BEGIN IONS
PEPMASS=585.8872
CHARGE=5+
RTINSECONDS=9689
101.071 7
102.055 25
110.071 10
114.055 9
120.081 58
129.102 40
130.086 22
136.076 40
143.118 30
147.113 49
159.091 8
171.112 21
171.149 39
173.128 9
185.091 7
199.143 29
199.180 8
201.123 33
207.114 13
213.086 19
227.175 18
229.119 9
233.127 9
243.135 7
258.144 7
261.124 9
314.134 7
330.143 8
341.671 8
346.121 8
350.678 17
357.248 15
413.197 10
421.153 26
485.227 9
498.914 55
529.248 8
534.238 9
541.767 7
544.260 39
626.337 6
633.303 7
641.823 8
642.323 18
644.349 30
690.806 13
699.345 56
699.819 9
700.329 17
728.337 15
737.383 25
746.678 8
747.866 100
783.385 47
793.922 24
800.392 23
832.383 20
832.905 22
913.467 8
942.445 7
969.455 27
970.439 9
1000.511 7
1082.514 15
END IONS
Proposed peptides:
1. VVETDPSPYC(+57.02)IVAPDTVIHC(+57.02)EGEPIK (very high, 99%)
Calculated mass: 2924.3936 Da
Mass error: +2.1 ppm
Matched intensity: 70%
Precursor neutral mass: 2924.400 Da
Residues whose order the peaks leave open: E3-D5, P6-S7, P8-I11, T16-V17, C20-E23, P24-I25
What each peak is: {"747.866": "y13(2+)", "699.345": "y12(2+)", "498.914": "y13(3+)", "147.113": "y1", "783.385": "y14(2+)", "136.076": "imm(Y)", "129.102": "y1-H2O", "544.260": "b5", "171.149": "a2", "201.123": "internal-TV", "143.118": "internal-VA-CO", "199.143": "b2", "969.455": "y8", "421.153": "internal-PYC(+57.02)", "102.055": "imm(E)", "832.905": "y15(2+)", "130.086": "y1-NH3", "171.112": "internal-VA", "832.383": "y7", "213.086": "internal-DP", "728.337": "b7", "1082.514": "y9", "357.248": "y3", "110.071": "imm(H)", "534.238": "internal-PYC(+57.02)I", "173.128": "internal-TV-CO", "233.127": "internal-PY-CO", "261.124": "internal-PY", "970.439": "b9-H2O", "485.227": "y8(2+)", "229.119": "internal-VE", "641.823": "y11(2+)", "346.121": "internal-ETD", "541.767": "y9(2+)", "185.091": "internal-PS", "314.134": "internal-TDP", "633.303": "y11-NH3(2+)"}

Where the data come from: Sample from Homo sapiens. The sample: material: colorectal tissue, microdissected cells (FFPE); clinical group: cancer. Protease for the digest: trypsin. Precursors were fragmented using HCD.